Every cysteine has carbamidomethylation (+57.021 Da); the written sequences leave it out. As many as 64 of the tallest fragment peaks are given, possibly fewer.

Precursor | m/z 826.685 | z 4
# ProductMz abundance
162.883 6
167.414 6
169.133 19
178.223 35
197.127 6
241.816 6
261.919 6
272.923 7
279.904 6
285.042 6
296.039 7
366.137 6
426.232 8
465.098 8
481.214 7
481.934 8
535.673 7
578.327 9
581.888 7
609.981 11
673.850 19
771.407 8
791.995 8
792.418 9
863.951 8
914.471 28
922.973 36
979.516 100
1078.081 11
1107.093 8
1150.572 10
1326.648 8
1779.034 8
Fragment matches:
- 578.327: y6
- 792.418: y8
- 1150.572: y12
- 673.850: y14^2+
- 922.973: b16^2+
- 979.516: b17^2+
- 771.407: b21^3+
- 863.951: b15-NH3^2+
- 914.471: b16-NH3^2+
- 169.133: internal-PV-CO
- 197.127: internal-PV
- 426.232: internal-PVGTA
Peptide: QSRPIEEVFTGRELTTIPVGTAEDVAAAFAK, toss-up, 60%
Measured neutral mass: 3302.711 Da

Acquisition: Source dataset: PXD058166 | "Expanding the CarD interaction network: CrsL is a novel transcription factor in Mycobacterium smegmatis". The specimen is from Mycolicibacterium smegmatis. Proteins were subjected to digestion with trypsin. Precursors were fragmented using HCD; instrument: Orbitrap Fusion Lumos.